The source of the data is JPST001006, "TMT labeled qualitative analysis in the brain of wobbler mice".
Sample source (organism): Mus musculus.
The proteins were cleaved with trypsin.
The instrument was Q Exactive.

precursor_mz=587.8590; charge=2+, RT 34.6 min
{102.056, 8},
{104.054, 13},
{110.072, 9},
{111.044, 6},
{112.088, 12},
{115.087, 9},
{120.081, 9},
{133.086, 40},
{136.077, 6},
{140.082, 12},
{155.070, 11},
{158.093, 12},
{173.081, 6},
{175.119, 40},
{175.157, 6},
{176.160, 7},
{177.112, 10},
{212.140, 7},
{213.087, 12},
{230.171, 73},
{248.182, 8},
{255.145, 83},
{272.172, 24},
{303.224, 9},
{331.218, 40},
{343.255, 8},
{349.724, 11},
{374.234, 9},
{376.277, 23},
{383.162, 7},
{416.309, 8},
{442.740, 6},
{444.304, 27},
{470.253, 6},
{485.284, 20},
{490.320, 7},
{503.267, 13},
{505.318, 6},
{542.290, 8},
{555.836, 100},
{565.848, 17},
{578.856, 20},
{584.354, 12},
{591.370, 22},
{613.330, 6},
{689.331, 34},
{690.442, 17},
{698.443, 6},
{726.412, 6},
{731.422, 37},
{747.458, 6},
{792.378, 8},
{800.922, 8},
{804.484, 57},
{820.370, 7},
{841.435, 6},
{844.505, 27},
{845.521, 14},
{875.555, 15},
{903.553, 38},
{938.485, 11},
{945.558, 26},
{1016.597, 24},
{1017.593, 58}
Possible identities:
1) [+229.1629]-TIFVGGVPR	99%
Mass error: -3.3 ppm
Matched intensity: 50%
Order not fixed by the main ion series: none
What each peak is:
mz,ion
255.145,y2-NH3
230.171,cleaved tag
804.484,b6
175.119,y1
331.218,b1
903.553,b7
731.422,y7
844.505,y8
444.304,b2
272.172,y2
591.370,b3
485.284,y5
578.856,p-H2O++
690.442,b4
875.555,a7
112.088,imm(R-NH3)
158.093,y1-NH3
584.354,y6
120.081,imm(F)
303.224,a1
416.309,a2
747.458,b5